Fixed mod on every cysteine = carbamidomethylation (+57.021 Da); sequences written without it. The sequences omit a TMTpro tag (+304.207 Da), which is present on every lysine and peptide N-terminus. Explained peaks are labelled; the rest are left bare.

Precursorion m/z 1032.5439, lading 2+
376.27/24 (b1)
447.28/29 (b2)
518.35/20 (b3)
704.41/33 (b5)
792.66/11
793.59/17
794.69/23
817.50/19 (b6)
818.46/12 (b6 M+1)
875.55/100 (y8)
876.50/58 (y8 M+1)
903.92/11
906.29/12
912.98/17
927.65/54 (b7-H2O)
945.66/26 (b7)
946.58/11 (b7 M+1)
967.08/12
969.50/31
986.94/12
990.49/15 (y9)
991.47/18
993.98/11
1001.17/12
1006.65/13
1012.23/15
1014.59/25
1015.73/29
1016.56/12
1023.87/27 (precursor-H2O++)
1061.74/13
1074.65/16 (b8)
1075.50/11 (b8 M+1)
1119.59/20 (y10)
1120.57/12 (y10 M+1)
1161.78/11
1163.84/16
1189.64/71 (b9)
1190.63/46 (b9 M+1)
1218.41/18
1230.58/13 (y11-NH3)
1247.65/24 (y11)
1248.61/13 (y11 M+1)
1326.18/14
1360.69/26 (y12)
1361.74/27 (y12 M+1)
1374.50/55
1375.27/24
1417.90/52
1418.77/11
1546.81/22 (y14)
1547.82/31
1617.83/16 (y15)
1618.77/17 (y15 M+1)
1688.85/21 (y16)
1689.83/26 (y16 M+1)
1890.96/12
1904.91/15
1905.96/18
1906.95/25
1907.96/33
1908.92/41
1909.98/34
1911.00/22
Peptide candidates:
#1 AAAGELQEDSGLCVLAR | 99%
Elemental formula: C80[13C]7H147N23[15N]2O30S
Calculated monoisotopic mass: 2063.0642 Da
Matched intensity: 53%
Order not shown by the fragments: G4-E5, S10-R17

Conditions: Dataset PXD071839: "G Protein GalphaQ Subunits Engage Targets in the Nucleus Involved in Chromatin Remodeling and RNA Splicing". Sample source (organism): Homo sapiens. Experimental condition: strain: HEK293A; material: cells; extract: streptavidin pulldown of biotinylated proteins; multiplexed conditions: Galphaq(Q209L)-TurboID, Galphaq(wild type)-TurboID, TurboID-CaaX control. The digesting enzyme was trypsin. Peptides were fragmented with CID and the spectra were recorded on Orbitrap Fusion. Fragment tolerance: 0.5 m/z.